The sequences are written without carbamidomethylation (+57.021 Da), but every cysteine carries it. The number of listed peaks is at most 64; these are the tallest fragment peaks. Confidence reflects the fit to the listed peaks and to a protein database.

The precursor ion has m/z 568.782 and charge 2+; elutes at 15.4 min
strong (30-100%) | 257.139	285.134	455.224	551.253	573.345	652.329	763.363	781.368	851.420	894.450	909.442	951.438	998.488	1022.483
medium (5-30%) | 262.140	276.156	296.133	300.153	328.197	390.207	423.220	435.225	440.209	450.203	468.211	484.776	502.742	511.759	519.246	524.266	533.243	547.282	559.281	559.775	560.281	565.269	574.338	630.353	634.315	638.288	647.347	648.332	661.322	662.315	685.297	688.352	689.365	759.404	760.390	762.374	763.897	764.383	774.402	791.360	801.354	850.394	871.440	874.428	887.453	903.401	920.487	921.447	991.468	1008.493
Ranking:
* GANLEGATFEK (very high, 99%)
PTMs: none; Theoretical neutral mass: 1135.5510 Da; Intensity explained: 27%; Cleavages seen: 7 of 10; Order taken from the database: G1-A2, G6-A7, E10-K11
What each peak is: 276.156 [y2], 423.220 [y3], 524.266 [y4], 652.329 [y6], 781.368 [y7], 894.450 [y8], 1008.493 [y9], 634.315 [y6-H2O], 763.363 [y7-H2O], 991.468 [y9-NH3], 468.211 [b5-NH3], 559.775 [p-H2O^2+], 300.153 [internal-LEG], 560.281 [p-H2O^2+ isotope]

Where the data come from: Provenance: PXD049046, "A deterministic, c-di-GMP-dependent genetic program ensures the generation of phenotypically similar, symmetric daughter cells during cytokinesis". This sample is of Myxococcus xanthus origin. The sample: material: cells; treatment: biotin 100 µM and cephalexin 35 µg/ml; time: 4 h; medium: 1% CTT liquid medium; extract: streptavidin enrichment of biotinylated proteins, on-bead tryptic digest. Proteins were subjected to digestion with trypsin. Setup: Orbitrap Exploris 480, HCD.